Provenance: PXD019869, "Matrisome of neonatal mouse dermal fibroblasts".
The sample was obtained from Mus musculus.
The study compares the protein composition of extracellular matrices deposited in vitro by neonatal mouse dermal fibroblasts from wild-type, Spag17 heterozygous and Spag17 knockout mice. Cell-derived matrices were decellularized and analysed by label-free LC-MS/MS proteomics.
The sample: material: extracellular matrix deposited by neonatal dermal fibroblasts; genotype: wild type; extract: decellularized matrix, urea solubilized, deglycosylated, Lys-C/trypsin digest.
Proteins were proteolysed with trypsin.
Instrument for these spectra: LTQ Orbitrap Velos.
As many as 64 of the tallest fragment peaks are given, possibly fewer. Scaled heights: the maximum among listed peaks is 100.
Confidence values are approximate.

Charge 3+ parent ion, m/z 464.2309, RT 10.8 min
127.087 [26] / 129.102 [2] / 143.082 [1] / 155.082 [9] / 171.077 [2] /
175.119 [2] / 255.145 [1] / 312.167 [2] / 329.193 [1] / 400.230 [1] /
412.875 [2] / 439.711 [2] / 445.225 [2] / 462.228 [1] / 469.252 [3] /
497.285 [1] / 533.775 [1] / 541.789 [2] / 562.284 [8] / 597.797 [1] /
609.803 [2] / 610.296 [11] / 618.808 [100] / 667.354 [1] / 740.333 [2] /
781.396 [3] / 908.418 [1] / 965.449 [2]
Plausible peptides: {"GPP[Oxidation]GERGGP[Oxidation]GPAGPR": "likely"}
Measured neutral mass: 1389.671 Da
Fragment annotation:
127.087,a2
143.082,int. P[Oxidation]G-CO
155.082,b2
171.077,int. P[Oxidation]G
175.119,y1
255.145,y2-NH3
312.167,y3-NH3
329.193,y3
400.230,y4
412.875,y13^3+
445.225,y14^3+
469.252,y10^2+
497.285,y5
533.775,y11^2+
562.284,y12^2+
609.803,y13-H2O^2+
610.296,b6
618.808,y13^2+
667.354,y7
781.396,y9